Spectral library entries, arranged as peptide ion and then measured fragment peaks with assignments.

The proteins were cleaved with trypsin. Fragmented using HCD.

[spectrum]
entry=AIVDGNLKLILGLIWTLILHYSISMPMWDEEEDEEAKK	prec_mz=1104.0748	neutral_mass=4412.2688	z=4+
    120.081;107
    129.102;363 [y1-H2O]
    130.065;142
    130.086;92 [y1-NH3]
    136.075;71 [immonium Y]
    147.113;170 [y1]
    153.103;120
    157.134;406 [a2]
    159.092;999 [immonium W]
    175.119;81
    185.129;326 [b2]
    201.106;155 [int MP-CO]
    229.101;176 [int MP]
    275.208;102 [y2]
    284.195;106 [b3]
    301.130;83 [int HY]
    346.245;145 [y3]
    475.291;101 [y4]
    530.210;175 [int PMWD]
    544.742;74 [y9-H2O 2+]
    553.755;106 [y9 2+]
    570.289;163 [b6]
    604.361;253
    604.880;147
    660.915;144 [b13 2+]
    683.366;188 [b7]
    684.383;80
    704.297;274 [y11 2+]
    717.456;107 [b14 2+]
    717.958;163 [b14 2+ 13C]
    719.358;191 [y6]
    809.332;107 [y13-H2O 2+]
    809.848;95 [y13-NH3 2+]
    810.499;80 [b15 2+]
    811.482;96 [b8]
    814.423;76
    818.345;769 [y13 2+]
    848.399;196 [y7]
    852.024;126 [b16-H2O 2+]
    861.517;74
    883.475;71
    883.869;129 [y14 2+]
    908.563;148 [b17-H2O 2+]
    924.556;253 [b9]
    977.440;308 [y8]
    1037.637;286 [b10]
    1058.553;97
    1088.479;86 [y9-H2O]
    1106.481;447 [y9]
    1107.502;144
    1108.490;81
    1108.976;75 [y18 2+]
    1150.713;135 [b11]
    1177.487;235 [y19 2+]
    1178.006;209
    1180.715;109 [b21 2+]
    1196.657;118
    1207.741;368 [b12]
    1215.227;126 [b22-H2O 2+]
    1215.690;113 [b22-NH3 2+]
    1221.508;724 [y10]
    1224.223;116 [b22 2+]
    1224.756;248
    1234.568;134
    1235.041;83
    1244.663;75
    1267.754;105
    1271.762;189 [b23-H2O 2+]
    1280.779;129 [b23 2+]
    1291.105;109
    1291.563;80
    1292.126;77
    1315.311;364
    1316.284;459
    1320.818;263 [b13]
    1324.309;238 [b24 2+]
    1325.288;282
    1326.311;103
    1347.145;94 [y22 2+]
    1348.108;76
    1376.759;78
    1380.815;221 [b25-H2O 2+]
    1381.302;426 [b25-NH3 2+]
    1389.802;195 [b25 2+]
    1397.662;143 [y23 2+]
    1399.122;94
    1407.596;560 [y11]
    1408.582;370
    1409.615;151
    1410.708;89
    1433.906;228 [b14]
    1490.708;148 [y24 2+]
    1503.859;138 [b27 2+]
    1538.646;159 [y12]
    1547.760;86
    1548.242;130
    1632.781;111
    1635.696;722 [y13]
    1636.671;548
    2061.308;78
Certainty: 99%

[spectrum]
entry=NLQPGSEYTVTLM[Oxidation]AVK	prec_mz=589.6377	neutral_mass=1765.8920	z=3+
    120.081;118
    129.066;47
    129.102;184 [y1-H2O]
    130.086;166 [y1-NH3]
    136.076;999 [immonium Y]
    141.103;46
    143.118;50 [int AV-CO]
    147.113;286 [y1]
    155.082;99 [int PG]
    155.118;52
    169.061;53
    171.113;97 [int AV]
    173.129;217 [int TV-CO]
    175.119;147
    183.113;159 [int TV-H2O]
    183.150;80
    186.088;81
    187.145;49 [int TL-CO]
    198.124;53
    199.071;71 [int SE-H2O]
    200.139;897 [a2]
    201.123;102 [int TV]
    209.091;55
    215.139;49 [int TL]
    217.083;43 [int SE]
    219.079;49 [int M[Oxidation]A]
    228.135;362 [b2]
    237.125;41 [int YT-CO]
    242.115;95 [int PGS]
    242.150;95 [int LQ]
    244.165;60
    245.161;85
    246.182;85 [y2]
    247.108;65 [int YT-H2O]
    261.127;42 [int LM[Oxidation]]
    265.118;57 [int YT]
    271.179;41
    299.173;60
    307.141;42
    317.219;128 [y3]
    318.147;58 [int M[Oxidation]AV]
    321.158;42
    322.142;46
    322.189;73
    325.149;41
    335.135;74
    339.168;65 [b3-NH3]
    343.162;64
    353.145;140
    356.193;460 [b3]
    362.177;42 [int TLM[Oxidation]]
    371.155;291 [int PGSE]
    400.258;116 [y4-CH4SO]
    433.213;101 [int TLM[Oxidation]A]
    437.166;55 [int GSEY]
    464.186;43
    464.255;168 [y4]
    469.257;207
    482.193;54
    495.760;161
    506.227;87
    513.339;115 [y5-CH4SO]
    532.282;49
    534.220;110 [int PGSEY]
    568.324;227
    577.341;240 [y5]
    614.389;390 [y6-CH4SO]
    617.257;248
    635.263;53
    674.866;44
    678.387;879 [y6]
    688.347;47
    697.353;61 [y13-H2O 2+]
    706.353;98
    708.332;53 [b7-H2O]
    709.327;80
    713.458;201 [y7-CH4SO]
    716.332;60
    726.344;118 [b7]
    734.349;65
    761.383;57 [y14-H2O 2+]
    777.457;352 [y7]
    793.435;198
    795.438;110
    814.516;144
    815.506;75
    840.431;74
    878.503;298 [y8]
    880.469;572
    889.410;70 [b8]
    953.507;67
    972.452;48 [b9-H2O]
    977.568;45 [y9-CH4SO]
    991.495;53
    1008.527;101
    1023.556;60 [y9-H2O]
    1041.558;118 [y9]
    1048.530;93
    1065.549;531
    1315.672;46
Certainty: 99%

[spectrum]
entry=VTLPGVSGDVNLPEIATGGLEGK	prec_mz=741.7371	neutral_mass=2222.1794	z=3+
    120.081;73
    129.102;78 [y1-H2O]
    136.076;42
    147.113;67 [y1]
    155.082;61 [int PG]
    173.129;51 [a2]
    175.120;56
    183.113;182 [b2-H2O]
    185.129;29 [int IA]
    185.164;37
    186.124;30 [y2-H2O]
    199.108;146 [int PE-CO]
    199.181;73
    200.139;37 [int NL-CO]
    201.123;116 [b2]
    204.134;154 [y2]
    214.119;44 [int VN]
    215.139;28 [int TL]
    226.155;28
    227.103;424 [int PE]
    227.175;30
    228.134;36 [int NL]
    243.134;30 [int EI]
    254.150;72 [int PGV]
    260.088;47 [int SGD]
    296.197;167 [b3-H2O]
    299.062;30
    304.163;33
    312.192;28 [int TLP]
    315.167;65 [y3-H2O]
    333.177;78 [y3]
    340.187;151 [int LPE]
    353.219;30
    359.156;37 [int VSGD]
    411.223;49 [int PEIA]
    420.217;32
    446.259;29 [y4]
    450.271;31 [b5-H2O]
    473.197;64
    495.218;64
    503.282;77 [y5]
    513.230;190 [int PGVSGD]
    527.284;71 [y11-H2O 2+]
    529.259;36
    536.288;383 [y11 2+]
    549.343;61 [b6-H2O]
    560.305;244 [y6]
    567.351;93 [b6]
    584.301;30
    586.285;60
    592.830;27 [y12 2+]
    594.289;44
    612.300;95
    626.315;54
    654.373;27
    661.352;347 [y7]
    709.314;60
    711.389;31
    714.382;40 [y8-H2O]
    725.370;28
    726.342;264
    732.389;478 [y8]
    739.395;33
    750.378;36
    794.413;26
    808.421;30 [b9-H2O]
    811.427;51
    812.421;28
    821.413;30
    822.404;39
    825.414;27
    826.429;111 [b9]
    827.447;73
    839.425;287
    845.474;319 [y9]
    868.437;59
    907.486;43 [b10-H2O]
    908.476;37
    925.492;99 [b10]
    938.499;39
    943.475;26
    952.507;34
    955.501;56 [y20 2+]
    964.477;36
    974.519;166 [y10]
    1021.533;72 [b11-H2O]
    1022.522;55 [b11-NH3]
    1035.541;34
    1039.544;203 [b11]
    1048.500;29
    1053.559;97 [y11-H2O]
    1065.519;51
    1071.569;999 [y11]
    1134.612;48 [b12-H2O]
    1152.629;108 [b12]
    1178.610;32
    1184.642;38
    1255.599;67
    1298.700;27 [y13]
    1299.722;32
Certainty: 99%